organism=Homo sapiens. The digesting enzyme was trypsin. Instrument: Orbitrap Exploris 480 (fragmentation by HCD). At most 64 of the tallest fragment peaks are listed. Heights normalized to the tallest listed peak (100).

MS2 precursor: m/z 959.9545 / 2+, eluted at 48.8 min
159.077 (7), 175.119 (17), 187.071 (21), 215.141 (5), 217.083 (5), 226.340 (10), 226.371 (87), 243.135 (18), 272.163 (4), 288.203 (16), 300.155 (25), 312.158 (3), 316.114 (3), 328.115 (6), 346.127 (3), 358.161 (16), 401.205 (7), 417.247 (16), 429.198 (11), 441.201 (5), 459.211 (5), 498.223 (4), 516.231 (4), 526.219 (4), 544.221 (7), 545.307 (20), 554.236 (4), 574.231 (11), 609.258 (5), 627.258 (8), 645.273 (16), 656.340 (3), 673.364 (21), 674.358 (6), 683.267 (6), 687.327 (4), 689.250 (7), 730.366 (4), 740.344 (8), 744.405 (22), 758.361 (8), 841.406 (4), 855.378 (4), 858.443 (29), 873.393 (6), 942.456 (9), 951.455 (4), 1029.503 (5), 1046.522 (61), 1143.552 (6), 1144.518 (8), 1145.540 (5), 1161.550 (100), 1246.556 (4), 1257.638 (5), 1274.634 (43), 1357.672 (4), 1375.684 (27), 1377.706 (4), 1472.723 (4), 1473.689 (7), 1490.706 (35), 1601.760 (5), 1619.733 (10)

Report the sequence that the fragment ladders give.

The neutral mass of the precursor (m/z 959.9545, 2+) is 1917.894 Da.

Stepping through the y ions from the C-terminus, beginning from water plus a proton (19.018):
y1 175.119: +156.101 = R
y2 288.203: +113.084 = L/I
y3 417.247: +129.044 = E
y4 545.307: +128.060 = Q
y5 673.364: +128.057 = Q
y6 744.405: +71.041 = A
y7 858.443: +114.038 = N
y9 1046.522: +188.079 = maybe G + M, or S + T; order not shown
y10 1161.550: +115.028 = D
y11 1274.634: +113.084 = L/I
y12 1375.684: +101.050 = T
y13 1490.706: +115.022 = D
Step from the last y ion to MH+: 428.20 = an open gap

b ladder (N-terminus first), start = proton (1.007):
b(n) 187.071: +186.064 = maybe W, or A + D, or E + G; order not shown
b(n) 300.155: +113.084 = L/I
b(n) 429.198: +129.043 = E
b(n) 544.221: +115.023 = D
b(n) 645.273: +101.052 = T
b(n) 758.361: +113.088 = L/I
b(n) 873.393: +115.032 = D
b(n) 1246.556: +373.163 = an open gap

Sequence with mass gaps: [186.064]LEDTLD[188.079]NAQQELR. Each L may be isoleucine.

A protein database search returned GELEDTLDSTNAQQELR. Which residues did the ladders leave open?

186.064 Da is GE, whose residues add up to 186.064.
188.079 Da is ST, whose residues add up to 188.080.
The peptide's calculated mass is 1917.892 Da.

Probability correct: 0.99
Peak assignments: 1161.550 is y10 | 1046.522 is y9 | 1274.634 is y11 | 1490.706 is y13 | 858.443 is y7 | 1375.684 is y12 | 300.155 is b3 | 744.405 is y6 | 187.071 is b2 | 673.364 is y5 | 545.307 is y4 | 243.135 is internal EL | 175.119 is y1 | 645.273 is b6 | 288.203 is y2 | 358.161 is internal LED | 417.247 is y3 | 429.198 is b4 | 942.456 is y8-NH3 | 758.361 is b7 | 627.258 is b6-H2O | 1144.518 is y10-NH3 | 740.344 is b7-H2O | 544.221 is b5 | 401.205 is a4 | 1473.689 is y13-NH3 | 159.077 is a2 | 1143.552 is y10-H2O | 873.393 is b8 | 328.115 is internal EDT-H2O | 459.211 is internal LEDT | 217.083 is internal DT | 1029.503 is y9-NH3 | 1246.556 is b12 | 730.366 is a7 | 516.231 is a5 | 272.163 is a3 | 1357.672 is y12-H2O | 526.219 is b5-H2O | 855.378 is b8-H2O | 656.340 is y5-NH3 | 346.127 is internal EDT